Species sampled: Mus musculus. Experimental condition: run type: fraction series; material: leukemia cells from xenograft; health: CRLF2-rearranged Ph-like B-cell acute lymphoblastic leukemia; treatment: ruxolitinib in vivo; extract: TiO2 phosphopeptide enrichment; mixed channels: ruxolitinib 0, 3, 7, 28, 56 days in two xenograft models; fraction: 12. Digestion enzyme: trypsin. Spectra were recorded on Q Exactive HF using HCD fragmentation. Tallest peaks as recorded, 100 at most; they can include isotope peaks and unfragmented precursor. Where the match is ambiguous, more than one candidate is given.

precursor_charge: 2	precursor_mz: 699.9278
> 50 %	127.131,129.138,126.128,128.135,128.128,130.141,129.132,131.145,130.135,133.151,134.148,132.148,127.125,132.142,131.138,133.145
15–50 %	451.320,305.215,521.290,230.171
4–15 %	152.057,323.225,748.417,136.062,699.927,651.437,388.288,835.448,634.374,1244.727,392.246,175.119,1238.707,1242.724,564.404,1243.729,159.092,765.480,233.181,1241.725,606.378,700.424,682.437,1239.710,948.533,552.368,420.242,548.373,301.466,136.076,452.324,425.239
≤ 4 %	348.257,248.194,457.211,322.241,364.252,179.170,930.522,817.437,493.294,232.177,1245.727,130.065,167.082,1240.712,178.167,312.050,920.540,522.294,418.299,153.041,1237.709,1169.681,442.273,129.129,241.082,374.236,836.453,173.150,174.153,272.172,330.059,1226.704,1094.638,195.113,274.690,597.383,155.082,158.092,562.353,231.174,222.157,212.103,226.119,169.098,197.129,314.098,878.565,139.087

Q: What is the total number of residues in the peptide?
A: 7 residues.

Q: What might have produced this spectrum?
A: (+304.21)-SEINSLK(+304.21), probability 99%

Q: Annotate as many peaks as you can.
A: 126.128 reporter ion; 127.125 reporter ion; 127.131 reporter ion; 128.128 reporter ion; 128.135 reporter ion; 129.129 reporter ion; 129.132 reporter ion; 129.138 reporter ion; 130.135 reporter ion; 130.141 reporter ion; 131.138 reporter ion; 131.145 reporter ion; 132.142 reporter ion; 132.148 reporter ion; 133.145 reporter ion; 133.151 reporter ion; 134.148 reporter ion; 305.215 tag ion; 364.252 a1; 374.236 y4-H2O++; 392.246 b1; 451.320 y1; 452.324 y1 iso1; 493.294 a2; 521.290 b2; 522.294 b2 iso1; 564.404 y2; 606.378 a3; 634.374 b3; 651.437 y3; 699.927 parent++; 700.424 parent++ iso1; 748.417 b4; 765.480 y4; 817.437 b5-H2O; 835.448 b5; 836.453 b5 iso1; 878.565 y5; 920.540 a6; 930.522 b6-H2O; 948.533 b6

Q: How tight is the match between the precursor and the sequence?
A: Referenced to the computed m/z of 699.9260, the error is +2.5 ppm.

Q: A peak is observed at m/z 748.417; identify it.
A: That's b4 at m/z 748.417, in other words the first 4 residues (SEIN), charge 1+.

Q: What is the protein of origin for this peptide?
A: Peroxisomal membrane protein PEX14 (Pex14, Q9R0A0), residues 214 to 220.